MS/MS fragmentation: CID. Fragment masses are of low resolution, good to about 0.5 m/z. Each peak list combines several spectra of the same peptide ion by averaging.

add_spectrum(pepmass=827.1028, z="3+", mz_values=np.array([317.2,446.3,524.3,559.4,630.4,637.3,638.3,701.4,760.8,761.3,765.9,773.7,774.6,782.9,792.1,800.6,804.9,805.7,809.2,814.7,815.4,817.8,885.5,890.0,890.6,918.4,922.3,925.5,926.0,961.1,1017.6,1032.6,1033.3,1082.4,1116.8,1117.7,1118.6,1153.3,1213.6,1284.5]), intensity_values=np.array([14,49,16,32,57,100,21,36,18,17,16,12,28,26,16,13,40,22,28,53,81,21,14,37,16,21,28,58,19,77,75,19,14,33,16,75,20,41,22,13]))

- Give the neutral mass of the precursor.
  2478.287 Da, i.e. (m/z − 1.00728) × 3.

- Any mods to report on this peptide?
  Yes. The peptide carries the following: cyclisation to pyroglutamate on E1.

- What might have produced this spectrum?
  * E(-18.01)HGFAIPAINVTSSSTAIAALEAAR (prob. 99%)

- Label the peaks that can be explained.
  637.3 = b6 | 961.1 = b20++ | 1017.6 = b21++ | 1117.7 = b23++ | 925.5 = b19++ | 630.4 = y6 | 814.7 = y8 | 446.3 = y4 | 1153.3 = b24++ | 890.0 = b18++ | 701.4 = y7 | 1082.4 = b22++ | 559.4 = y5 | 922.3 = y19++ | 638.3 = b6 isotope | 918.4 = b9 | 1032.6 = b10 | 524.3 = b5 | 317.2 = y3 | 885.5 = y9

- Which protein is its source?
  Fructose-bisphosphate aldolase (fba1, P36580), residues 26 to 50.

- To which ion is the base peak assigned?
  m/z 637.3: b6, the first 6 residues (EHGFAI), charge 1+.

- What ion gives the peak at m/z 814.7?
  m/z 814.7 = y8; the last 8 residues (IAALEAAR), charge 1+.

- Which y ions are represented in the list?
  y3, y4, y5, y6, y7, y8, y9 and y19.